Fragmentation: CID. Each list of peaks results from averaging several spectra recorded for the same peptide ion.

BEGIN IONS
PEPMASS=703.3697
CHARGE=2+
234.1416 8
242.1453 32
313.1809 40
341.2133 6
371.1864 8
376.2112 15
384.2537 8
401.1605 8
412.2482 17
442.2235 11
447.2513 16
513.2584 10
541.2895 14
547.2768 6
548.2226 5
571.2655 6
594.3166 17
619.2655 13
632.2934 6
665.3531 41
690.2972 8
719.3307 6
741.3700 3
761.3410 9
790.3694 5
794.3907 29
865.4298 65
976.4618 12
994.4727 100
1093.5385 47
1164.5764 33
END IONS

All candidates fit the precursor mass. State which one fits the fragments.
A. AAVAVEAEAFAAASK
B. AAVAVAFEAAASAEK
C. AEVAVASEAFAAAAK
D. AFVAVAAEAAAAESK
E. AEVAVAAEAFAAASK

Best fit: A

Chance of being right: 99%
Matched peaks:
y2: 234.1416
b3: 242.1453
b4: 313.1809
internal AVAV: 341.2133
internal AVEA: 371.1864
y4: 376.2112
a5: 384.2537
internal EAEA: 401.1605
b5: 412.2482
y5: 447.2513
b6: 541.2895
y11^2: 547.2768
y6: 594.3166
y7: 665.3531
b8: 741.3700
y8: 794.3907
y9: 865.4298
y10-H2O: 976.4618
y10: 994.4727
y11: 1093.5385
y12: 1164.5764